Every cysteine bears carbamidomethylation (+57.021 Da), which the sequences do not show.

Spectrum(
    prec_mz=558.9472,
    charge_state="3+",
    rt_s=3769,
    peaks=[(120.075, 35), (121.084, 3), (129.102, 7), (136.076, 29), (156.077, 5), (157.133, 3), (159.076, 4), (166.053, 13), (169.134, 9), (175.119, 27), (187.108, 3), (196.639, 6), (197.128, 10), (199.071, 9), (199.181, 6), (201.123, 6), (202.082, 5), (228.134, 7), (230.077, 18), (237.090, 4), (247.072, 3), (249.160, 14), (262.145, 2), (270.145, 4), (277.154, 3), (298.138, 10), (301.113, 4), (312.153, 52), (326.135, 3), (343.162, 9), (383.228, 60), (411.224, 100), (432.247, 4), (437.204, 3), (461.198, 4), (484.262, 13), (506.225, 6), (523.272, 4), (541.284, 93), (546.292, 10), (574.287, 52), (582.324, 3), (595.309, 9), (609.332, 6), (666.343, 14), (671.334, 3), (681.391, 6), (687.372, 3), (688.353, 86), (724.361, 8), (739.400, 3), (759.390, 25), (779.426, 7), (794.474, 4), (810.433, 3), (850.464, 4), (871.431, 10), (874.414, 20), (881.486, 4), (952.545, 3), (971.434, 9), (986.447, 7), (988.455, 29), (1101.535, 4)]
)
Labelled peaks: {"136.076": "immonium Y", "159.076": "GT internal", "169.134": "a2", "175.119": "y1", "197.128": "b2", "202.082": "ND-CO internal", "228.134": "IN internal", "230.077": "ND internal", "249.160": "YI-CO internal", "277.154": "YI internal", "301.113": "NDA internal", "312.153": "b3", "343.162": "IND internal", "383.228": "a4", "411.224": "b4", "484.262": "y4", "506.225": "YIND internal", "523.272": "y5-H2O", "541.284": "y5", "546.292": "a5", "574.287": "b5", "687.372": "b6", "688.353": "y6", "759.390": "y7", "874.414": "y8", "971.434": "y9-NH3", "988.455": "y9", "1101.535": "y10"}
Peptide call: [Delta:H(2)C(2)]-LGDVYINDAFGTAHR
Chance of being right: 90%
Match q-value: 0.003; Protein match: Phosphoglycerate kinase (SMACR_03048, A0A8S8ZW14); Protein's organism: Sordaria macrospora; Residues the ladder does not order: L1-G2, T12-H14

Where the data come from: Species: Sordaria macrospora. Sample conditions: strain: R19027 (wild type); genotype: wild type; genome: PRJNA391581; material: mycelium; time: 7 days; medium: BMM liquid medium; method: trypsin digestion, pH 8. The digestion used trypsin.